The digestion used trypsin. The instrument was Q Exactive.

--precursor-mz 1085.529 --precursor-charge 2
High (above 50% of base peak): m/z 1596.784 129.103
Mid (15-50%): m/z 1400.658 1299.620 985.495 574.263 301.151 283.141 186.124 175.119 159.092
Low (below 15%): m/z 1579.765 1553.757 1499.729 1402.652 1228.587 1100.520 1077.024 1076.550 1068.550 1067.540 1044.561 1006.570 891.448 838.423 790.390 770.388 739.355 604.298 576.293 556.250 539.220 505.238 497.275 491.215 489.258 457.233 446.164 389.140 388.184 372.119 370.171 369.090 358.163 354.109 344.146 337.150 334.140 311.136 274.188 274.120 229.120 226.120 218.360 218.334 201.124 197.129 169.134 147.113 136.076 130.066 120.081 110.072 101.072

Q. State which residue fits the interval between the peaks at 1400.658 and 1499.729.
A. Measured gap 99.071 versus residue mass 99.068: a match to valine (V).

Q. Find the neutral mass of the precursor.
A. In daltons, 2169.043, from (m/z − 1.00728) × 2.

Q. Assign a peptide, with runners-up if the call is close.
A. WSN[Deamidated]GKPVTAQDFVYSWQR
How sure: 0.99

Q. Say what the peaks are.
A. y(13) (1596.784); Imm-W (159.092); y(11) (1400.658); int(GK) (186.124); y(7) (985.495); y(1) (175.119); int(N[Deamidated]GK) (301.151); b(5) (574.263); y(10) (1299.620); Imm-F (120.081); y(4) (576.293); y(5) (739.355); Imm-Y (136.076); y(9) (1228.587); y(8) (1100.520); b(3)-NH3 (372.119); b(3) (389.140); b(2) (274.120); int(PV-CO) (169.134); b(4) (446.164); parent-NH3^2 (1077.024); int(SN[Deamidated]GK) (388.184); b(7) (770.388); y(6) (838.423); y(15)^2 (891.448); y(13)-NH3 (1579.765); int(PV) (197.129); y(12) (1499.729); int(VT) (201.124); y(13)-NH3^2 (790.390); b(5)-H2O (556.250); int(PVTAQ) (497.275); Imm-Q (101.072); y(3) (489.258)